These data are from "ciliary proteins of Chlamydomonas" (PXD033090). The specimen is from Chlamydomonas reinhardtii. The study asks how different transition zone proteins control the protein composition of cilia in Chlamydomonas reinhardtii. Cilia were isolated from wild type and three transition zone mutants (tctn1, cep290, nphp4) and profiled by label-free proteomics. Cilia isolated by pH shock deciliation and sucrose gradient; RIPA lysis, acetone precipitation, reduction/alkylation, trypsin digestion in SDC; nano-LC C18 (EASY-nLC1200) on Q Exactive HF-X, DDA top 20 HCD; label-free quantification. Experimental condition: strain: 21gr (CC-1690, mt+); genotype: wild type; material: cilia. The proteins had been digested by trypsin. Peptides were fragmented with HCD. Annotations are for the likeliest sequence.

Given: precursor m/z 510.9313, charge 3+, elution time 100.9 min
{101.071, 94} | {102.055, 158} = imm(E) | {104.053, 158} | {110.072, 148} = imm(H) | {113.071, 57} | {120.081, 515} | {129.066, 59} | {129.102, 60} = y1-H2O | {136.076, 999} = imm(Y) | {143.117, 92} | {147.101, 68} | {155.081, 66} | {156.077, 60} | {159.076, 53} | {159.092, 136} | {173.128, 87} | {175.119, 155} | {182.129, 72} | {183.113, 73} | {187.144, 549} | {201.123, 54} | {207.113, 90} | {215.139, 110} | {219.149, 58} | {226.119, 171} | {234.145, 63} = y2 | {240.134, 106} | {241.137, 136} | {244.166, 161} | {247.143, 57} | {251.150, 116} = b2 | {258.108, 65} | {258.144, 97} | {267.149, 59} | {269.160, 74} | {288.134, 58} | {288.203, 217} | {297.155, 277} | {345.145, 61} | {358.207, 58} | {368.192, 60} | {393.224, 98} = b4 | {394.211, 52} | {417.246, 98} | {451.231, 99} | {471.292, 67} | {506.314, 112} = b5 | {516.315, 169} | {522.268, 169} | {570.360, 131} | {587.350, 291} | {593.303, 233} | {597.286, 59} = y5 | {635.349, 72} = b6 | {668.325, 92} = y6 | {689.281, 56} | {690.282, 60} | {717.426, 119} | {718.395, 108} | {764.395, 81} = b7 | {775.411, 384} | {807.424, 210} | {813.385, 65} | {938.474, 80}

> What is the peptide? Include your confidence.
- HLAAIEEVAEYASK 90%
Another precursor seems to contribute: PGAAPGAAYGMAVELR/3 at m/z 510.93, with 155.081 [b2] | 175.119 [y1] | 226.119 [b3] | 288.203 [y2] | 297.155 [b4] | 394.211 [b5] | 417.246 [y3] | 451.231 [b6] | 516.315 [y4] | 522.268 [b7] | 587.350 [y5] | 593.303 [b8] | 718.395 [y6] | 775.411 [y7] | 813.385 [b10] | 938.474 [y8]